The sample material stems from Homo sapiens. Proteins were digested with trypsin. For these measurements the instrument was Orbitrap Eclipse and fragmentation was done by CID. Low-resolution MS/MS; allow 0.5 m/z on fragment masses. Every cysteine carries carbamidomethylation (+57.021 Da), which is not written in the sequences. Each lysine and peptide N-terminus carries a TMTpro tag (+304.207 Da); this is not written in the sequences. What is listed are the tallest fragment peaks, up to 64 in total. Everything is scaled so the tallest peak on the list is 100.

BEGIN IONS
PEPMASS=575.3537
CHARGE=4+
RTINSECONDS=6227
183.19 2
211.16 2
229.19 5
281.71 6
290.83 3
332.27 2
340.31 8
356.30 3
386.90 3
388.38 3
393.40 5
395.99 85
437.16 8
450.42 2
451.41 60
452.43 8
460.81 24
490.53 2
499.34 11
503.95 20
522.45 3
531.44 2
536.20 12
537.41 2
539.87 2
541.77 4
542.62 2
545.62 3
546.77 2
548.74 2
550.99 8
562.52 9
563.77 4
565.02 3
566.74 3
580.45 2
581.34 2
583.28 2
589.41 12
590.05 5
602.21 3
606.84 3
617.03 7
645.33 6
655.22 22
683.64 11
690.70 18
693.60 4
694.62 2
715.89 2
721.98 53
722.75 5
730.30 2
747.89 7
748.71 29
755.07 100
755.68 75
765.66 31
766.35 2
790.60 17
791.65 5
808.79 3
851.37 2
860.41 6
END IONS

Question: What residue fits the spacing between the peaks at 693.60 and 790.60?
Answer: The residue mass of proline (P) is 97.05, which matches the gap of 97.00.

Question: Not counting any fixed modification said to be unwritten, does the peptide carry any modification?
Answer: No reportable modification.

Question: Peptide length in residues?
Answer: It has 12 residues.

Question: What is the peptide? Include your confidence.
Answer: {"KIEVVMAEPLEK": "99%"}

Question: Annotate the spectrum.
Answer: 395.99 (y4 2+), 451.41 (y1), 452.43 (y1 iso1), 580.45 (y2), 589.41 (b5 2+), 655.22 (b6 2+), 690.70 (b7 2+), 693.60 (y3), 694.62 (y3 iso1), 755.07 (b8 2+), 790.60 (y4), 791.65 (y4 iso1)

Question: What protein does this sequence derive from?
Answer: Protein furry homolog-like (FRYL, O94915), residues 31 to 42.